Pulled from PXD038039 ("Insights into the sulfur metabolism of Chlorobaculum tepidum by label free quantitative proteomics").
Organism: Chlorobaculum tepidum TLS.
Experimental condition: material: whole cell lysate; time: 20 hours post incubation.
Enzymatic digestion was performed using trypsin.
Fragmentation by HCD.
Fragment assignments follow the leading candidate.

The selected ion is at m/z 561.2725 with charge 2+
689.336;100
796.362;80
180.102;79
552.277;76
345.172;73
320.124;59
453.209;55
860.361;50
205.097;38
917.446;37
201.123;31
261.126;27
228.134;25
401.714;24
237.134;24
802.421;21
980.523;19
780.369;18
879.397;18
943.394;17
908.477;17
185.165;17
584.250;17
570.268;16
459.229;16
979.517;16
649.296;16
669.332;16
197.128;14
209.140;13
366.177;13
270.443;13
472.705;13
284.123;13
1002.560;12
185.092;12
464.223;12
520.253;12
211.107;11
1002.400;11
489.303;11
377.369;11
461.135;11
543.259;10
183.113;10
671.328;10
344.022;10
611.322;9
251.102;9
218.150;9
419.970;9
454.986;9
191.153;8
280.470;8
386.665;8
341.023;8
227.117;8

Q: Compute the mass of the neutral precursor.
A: That works out to 1120.530 Da: (m/z − 1.00728) × 2.

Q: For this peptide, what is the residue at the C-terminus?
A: It is arginine (R).

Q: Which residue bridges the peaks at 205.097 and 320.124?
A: The two peaks differ by 115.027; this matches aspartate (D), residue mass 115.027.

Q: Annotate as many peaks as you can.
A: 453.21 y3 +YDR, 552.28 y4 +V, 689.34 y5 +H, 345.17 y5(2+), 802.42 y6 +I, 401.71 y6(2+), 917.45 y7 +D, 459.23 y7(2+), 205.10 b2 +GF, 320.12 b3 +D, 570.27 b5 +IH, 669.33 b6 +V, 671.33 y5-18, 209.14 int. HV-28, 237.13 int. HV, 366.18 int. DIH

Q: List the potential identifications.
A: GFDIHVYDR 0.99

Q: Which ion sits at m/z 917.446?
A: The identity of the m/z 917.446 peak is y7: the last 7 residues (DIHVYDR), charge 1+.

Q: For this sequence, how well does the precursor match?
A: Expected m/z 561.2724; deviation +0.3 ppm.

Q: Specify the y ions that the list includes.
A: y3, y4, y5, y6 and y7.

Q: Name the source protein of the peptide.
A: Citrate lyase, subunit1 (CT1089, Q8KDG1), residues 376 to 384.